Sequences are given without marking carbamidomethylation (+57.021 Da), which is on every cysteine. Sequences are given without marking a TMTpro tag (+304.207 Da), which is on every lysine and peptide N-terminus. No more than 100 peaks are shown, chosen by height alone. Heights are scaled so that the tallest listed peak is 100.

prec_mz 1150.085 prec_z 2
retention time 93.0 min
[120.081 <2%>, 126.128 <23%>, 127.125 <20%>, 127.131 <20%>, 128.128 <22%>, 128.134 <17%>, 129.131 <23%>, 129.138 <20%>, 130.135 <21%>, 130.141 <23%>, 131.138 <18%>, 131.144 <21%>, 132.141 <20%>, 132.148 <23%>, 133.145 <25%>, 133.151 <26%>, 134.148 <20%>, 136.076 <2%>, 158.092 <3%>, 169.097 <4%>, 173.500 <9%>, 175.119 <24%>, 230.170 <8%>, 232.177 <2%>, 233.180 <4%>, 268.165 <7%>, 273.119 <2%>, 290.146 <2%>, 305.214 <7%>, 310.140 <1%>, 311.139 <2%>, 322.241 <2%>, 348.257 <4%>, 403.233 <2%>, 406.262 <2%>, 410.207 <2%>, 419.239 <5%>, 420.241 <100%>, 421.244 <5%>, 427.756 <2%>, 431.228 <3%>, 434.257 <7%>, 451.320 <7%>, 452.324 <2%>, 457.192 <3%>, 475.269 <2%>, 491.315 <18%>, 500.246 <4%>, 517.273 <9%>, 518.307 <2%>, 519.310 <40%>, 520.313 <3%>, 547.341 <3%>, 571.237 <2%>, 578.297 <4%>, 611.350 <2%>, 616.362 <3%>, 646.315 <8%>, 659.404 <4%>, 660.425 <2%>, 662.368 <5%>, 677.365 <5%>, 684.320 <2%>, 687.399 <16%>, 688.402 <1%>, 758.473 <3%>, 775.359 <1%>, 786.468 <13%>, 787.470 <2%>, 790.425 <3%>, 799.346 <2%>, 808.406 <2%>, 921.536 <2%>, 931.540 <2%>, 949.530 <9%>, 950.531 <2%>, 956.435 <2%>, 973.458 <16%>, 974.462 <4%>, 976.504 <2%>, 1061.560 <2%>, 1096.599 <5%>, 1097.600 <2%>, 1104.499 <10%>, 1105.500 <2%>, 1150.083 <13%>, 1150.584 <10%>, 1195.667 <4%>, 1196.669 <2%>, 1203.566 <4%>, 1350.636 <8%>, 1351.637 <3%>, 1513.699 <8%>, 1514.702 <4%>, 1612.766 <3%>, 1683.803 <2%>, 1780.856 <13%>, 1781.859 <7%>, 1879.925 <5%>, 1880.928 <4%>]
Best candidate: DVPAVYFVMPTEENIDR
Assignment confidence: secure, 99%
Alternative assignments: -
Mods: only the fixed ones | Chemical formula: C97[13C]7H160N22[15N]2O32S | Theoretical neutral mass: 2298.1527 Da | Explained intensity: 91% | Bonds covered: 15 of 16 | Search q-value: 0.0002 | Taxon: Rattus norvegicus | Measured neutral mass: 2298.155 Da
What each peak is:
ion	m/z
imm(F)	120.08
reporter	126.13
reporter	127.13
reporter	127.13
reporter	128.13
reporter	128.13
reporter	129.13
reporter	129.14
reporter	130.14
reporter	130.14
reporter	131.14
reporter	131.14
reporter	132.14
reporter	132.15
reporter	133.15
reporter	133.15
reporter	134.15
imm(Y)	136.08
y1-NH3	158.09
internal PA	169.10
y1	175.12
internal VPA	268.17
y2-NH3	273.12
y2	290.15
tag ion	305.21
internal YF	311.14
y3	403.23
internal VYF	410.21
b1	420.24
b1 isotope	421.24
internal PAVY	431.23
internal PTEE	457.19
a2	491.32
y4-NH3	500.25
y4	517.27
b2	519.31
b2 isotope	520.31
internal PTEEN	571.24
internal PAVYF	578.30
b3	616.36
y5	646.32
a4	659.40
internal PAVYFV	677.37
internal PTEENI	684.32
b4	687.40
b4 isotope	688.40
a5	758.47
y6	775.36
b5	786.47
b5 isotope	787.47
a6	921.54
b6	949.53
b6 isotope	950.53
y8-NH3	956.44
y8	973.46
y8 isotope	974.46
b7	1096.60
b7 isotope	1097.60
y9	1104.50
y9 isotope	1105.50
prec^2	1150.08
prec^2 isotope	1150.58
b8	1195.67
b8 isotope	1196.67
y10	1203.57
y11	1350.64
y11 isotope	1351.64
y12	1513.70
y12 isotope	1514.70
y13	1612.77
y14	1683.80
y15	1780.86
y15 isotope	1781.86
y16	1879.93
y16 isotope	1880.93

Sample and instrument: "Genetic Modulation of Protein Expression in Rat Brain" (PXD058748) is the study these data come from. In terms of species, the sample is from Rattus norvegicus. The digestion used trypsin. The measurements used Orbitrap Fusion as the mass spectrometer and HCD for fragmentation.